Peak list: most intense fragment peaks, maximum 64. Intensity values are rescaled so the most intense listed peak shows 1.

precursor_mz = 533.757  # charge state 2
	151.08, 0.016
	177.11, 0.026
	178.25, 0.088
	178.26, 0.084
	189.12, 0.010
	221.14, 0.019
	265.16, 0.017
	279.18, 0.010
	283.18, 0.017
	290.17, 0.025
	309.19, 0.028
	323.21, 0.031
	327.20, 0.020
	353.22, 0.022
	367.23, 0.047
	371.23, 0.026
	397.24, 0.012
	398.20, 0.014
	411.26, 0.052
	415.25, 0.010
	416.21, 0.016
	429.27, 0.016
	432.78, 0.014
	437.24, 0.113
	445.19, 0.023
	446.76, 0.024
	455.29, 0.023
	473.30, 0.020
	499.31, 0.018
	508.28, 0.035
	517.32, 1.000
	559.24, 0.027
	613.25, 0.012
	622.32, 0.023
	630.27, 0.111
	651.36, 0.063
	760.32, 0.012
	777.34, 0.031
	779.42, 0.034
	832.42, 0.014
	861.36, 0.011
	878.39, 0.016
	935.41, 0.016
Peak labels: 189.12 y2 +GL, 290.17 y3 +T, 437.24 y4 +F, 508.28 y5 +A, 622.32 y6 +N, 445.19 b4, 559.24 b5 +N, 630.27 b6 +A, 777.34 b7 +F, 878.39 b8 +T, 935.41 b9 +G, 832.42 y8-18, 613.25 b6-17, 760.32 b7-17, 861.36 b8-17
Rank 1: SEVENAFTGL, very strong, 99%
PTMs: none
Monoisotopic mass: 1065.4979 Da
Explained intensity: 21%
Bond coverage: 6 of 9
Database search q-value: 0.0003
Protein: Interphotoreceptor matrix proteoglycan 2 (IMPG2, Q9BZV3)
Order not shown by the fragments: S1-E4

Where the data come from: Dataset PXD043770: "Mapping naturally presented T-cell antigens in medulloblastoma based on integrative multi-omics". The sample analysed here came from Homo sapiens. Conditions of this sample: material: brain tumor tissue; clinical group: medulloblastoma; extract: HLA class I immunoprecipitation (W6/32). The peptides were not produced by a protease digestion step. MS instrument: Orbitrap Fusion Lumos | fragmentation: CID.